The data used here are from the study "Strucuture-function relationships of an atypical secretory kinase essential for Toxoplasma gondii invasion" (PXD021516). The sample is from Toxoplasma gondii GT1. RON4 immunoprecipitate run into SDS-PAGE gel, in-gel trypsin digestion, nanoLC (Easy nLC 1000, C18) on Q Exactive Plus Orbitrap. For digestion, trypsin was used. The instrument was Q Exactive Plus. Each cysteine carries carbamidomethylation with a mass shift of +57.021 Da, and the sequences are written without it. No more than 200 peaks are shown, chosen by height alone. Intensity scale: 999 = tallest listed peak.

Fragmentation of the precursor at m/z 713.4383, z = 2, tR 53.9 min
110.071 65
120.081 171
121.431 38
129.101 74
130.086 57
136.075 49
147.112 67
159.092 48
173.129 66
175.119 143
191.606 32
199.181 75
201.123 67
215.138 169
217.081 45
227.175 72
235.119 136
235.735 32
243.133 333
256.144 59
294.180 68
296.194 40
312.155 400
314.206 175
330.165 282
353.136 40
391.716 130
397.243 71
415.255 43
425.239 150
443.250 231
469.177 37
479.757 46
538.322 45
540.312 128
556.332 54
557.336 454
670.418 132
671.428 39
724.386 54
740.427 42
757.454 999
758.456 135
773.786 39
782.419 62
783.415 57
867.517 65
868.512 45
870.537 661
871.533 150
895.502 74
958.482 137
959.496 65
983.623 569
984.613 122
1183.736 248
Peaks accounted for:
y1 +R	175.12
y5	557.34
y6 +L	670.42
y7 +S	757.45
y8 +I	870.54
y9 +L	983.62
y11 +SI	1183.74
b2 +IE	243.13
b3 +S	330.17
b4 +I	443.25
b5 +L	556.33
y5-NH3	540.31
y7-NH3	740.43
b3-H2O	312.16
b4-H2O	425.24
b5-H2O	538.32
a2	215.14
a4	415.26
internal SI-CO	173.13
internal IL-CO	199.18
internal SI	201.12
internal ES	217.08
internal IL	227.18
internal SIL-H2O	296.19
internal SIL	314.21
y7 M+1	758.46
y8 M+1	871.53
Best candidate: IESILISLPLTAR 99%
Modifications: none | Chemical formula: C65H116N16O19 | Precursor error: +1.2 ppm | Explained intensity: 75% | Backbone bonds with an ion: 8 of 12 | Protein: coproporphyrinogen oxidase (TGGT1_223020, S7UL33) | Protein's organism: Toxoplasma gondii | Precursor neutral mass: 1424.862 Da | Residues the ladder does not order: I1-E2, P9-A12